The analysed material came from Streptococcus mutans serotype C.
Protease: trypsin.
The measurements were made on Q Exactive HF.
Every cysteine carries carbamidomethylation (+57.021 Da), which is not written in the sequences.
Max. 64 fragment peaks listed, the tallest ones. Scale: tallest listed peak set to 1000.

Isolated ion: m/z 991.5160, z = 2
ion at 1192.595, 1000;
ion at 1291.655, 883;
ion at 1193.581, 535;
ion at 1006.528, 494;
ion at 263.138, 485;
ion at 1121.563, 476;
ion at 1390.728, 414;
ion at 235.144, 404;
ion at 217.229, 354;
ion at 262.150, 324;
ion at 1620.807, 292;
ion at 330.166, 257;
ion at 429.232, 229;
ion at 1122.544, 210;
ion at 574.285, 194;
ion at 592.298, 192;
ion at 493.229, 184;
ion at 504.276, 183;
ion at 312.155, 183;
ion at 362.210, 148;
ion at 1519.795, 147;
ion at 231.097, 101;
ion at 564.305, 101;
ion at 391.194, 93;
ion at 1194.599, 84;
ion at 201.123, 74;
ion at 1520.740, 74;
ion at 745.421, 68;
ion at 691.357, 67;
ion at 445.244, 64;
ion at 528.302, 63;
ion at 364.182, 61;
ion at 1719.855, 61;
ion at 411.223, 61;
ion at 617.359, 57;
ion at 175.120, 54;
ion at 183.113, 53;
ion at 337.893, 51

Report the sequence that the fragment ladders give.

Precursor (2+) at m/z 991.5160: neutral mass 1981.017 Da.

The y ladder begins at 19.018 (water plus a proton) and is read from the C-terminus:
y1 175.120: +156.102 = R
y2 262.150: +87.030 = S
y3 391.194: +129.044 = E
y4 504.276: +113.082 = L/I
y5 617.359: +113.083 = L/I
y6 745.421: +128.062 = Q
y8 1006.528: +261.107 = possibly F + N (order not shown)
y9 1121.563: +115.035 = D
y10 1192.595: +71.032 = A
y11 1291.655: +99.060 = V
y12 1390.728: +99.073 = V
y14 1620.807: +230.079 = possibly E + T (order not shown)
Delta mass, final y ion to intact peptide (MH+): 361.22 = an unread stretch

The b-ion series, read from the N-terminus, with a start of 1.007 (one proton):
b2 263.138: +262.131 = possibly V + Y (order not shown)
b3 362.210: +99.072 = V
b5 592.298: +230.088 = possibly E + T (order not shown)
b6 691.357: +99.059 = V

That gives <262.131>V<230.088>VVAD<261.107>QLLESR; these steps do not settle the rest. L is written for L/I.

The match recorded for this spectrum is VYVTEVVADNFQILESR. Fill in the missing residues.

262.131 = VY (calculated 262.132)
230.088 = TE (calculated 230.090)
261.107 = NF (calculated 261.111)
Total: 1981.016 Da calculated, 1981.017 Da from the precursor.

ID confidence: near certain, 99%
Annotation: 1192.595 is y10; 1291.655 is y11; 1006.528 is y8; 263.138 is b2; 1121.563 is y9; 1390.728 is y12; 235.144 is a2; 262.150 is y2; 1620.807 is y14; 330.166 is internal VTE; 429.232 is internal VTEV; 574.285 is b5-H2O; 592.298 is b5; 493.229 is internal YVTE; 504.276 is y4; 312.155 is internal VTE-H2O; 362.210 is b3; 1519.795 is y13; 231.097 is internal TE; 564.305 is a5; 391.194 is y3; 201.123 is internal VT; 745.421 is y6; 691.357 is b6; 445.244 is b4-H2O; 364.182 is internal YVT; 617.359 is y5; 175.120 is y1; 183.113 is internal VT-H2O